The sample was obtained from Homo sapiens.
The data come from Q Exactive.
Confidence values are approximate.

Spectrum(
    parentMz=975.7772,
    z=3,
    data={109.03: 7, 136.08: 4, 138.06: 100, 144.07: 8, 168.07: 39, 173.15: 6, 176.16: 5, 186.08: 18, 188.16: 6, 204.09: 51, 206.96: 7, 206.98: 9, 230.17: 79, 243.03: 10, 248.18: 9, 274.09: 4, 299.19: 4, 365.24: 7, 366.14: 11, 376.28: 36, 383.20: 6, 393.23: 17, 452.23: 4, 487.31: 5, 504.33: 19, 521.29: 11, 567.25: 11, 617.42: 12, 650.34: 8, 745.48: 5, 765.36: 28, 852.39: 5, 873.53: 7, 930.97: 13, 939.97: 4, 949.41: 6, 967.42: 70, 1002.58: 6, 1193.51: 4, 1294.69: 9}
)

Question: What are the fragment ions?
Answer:
376.28: y1
504.33: y2
617.42: y3
745.48: y4
873.53: y5
1002.58: y6
1294.69: y8
393.23: b1
521.29: b2
650.34: b3
765.36: b4
852.39: b5
967.42: b6
1193.51: b8
487.31: y2-NH3
930.97: y13-H3PO4++
949.41: b6-H2O
365.24: a1
383.20: PER internal
136.08: immonium Y
230.17: whole tag

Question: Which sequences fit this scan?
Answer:
* [+229.1629]-YQEDSDPERS[+79.9663]DYEEQQLQK[+229.1629] (99%)

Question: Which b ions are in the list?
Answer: b1, b2, b3, b4, b5, b6 and b8.

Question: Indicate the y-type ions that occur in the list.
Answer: y1, y2, y3, y4, y5, y6 and y8.

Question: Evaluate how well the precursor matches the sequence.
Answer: Expected m/z 975.7779; deviation -0.7 ppm.

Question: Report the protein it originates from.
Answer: RNA demethylase ALKBH5 (ALKBH5, Q6P6C2), residues 60 to 78.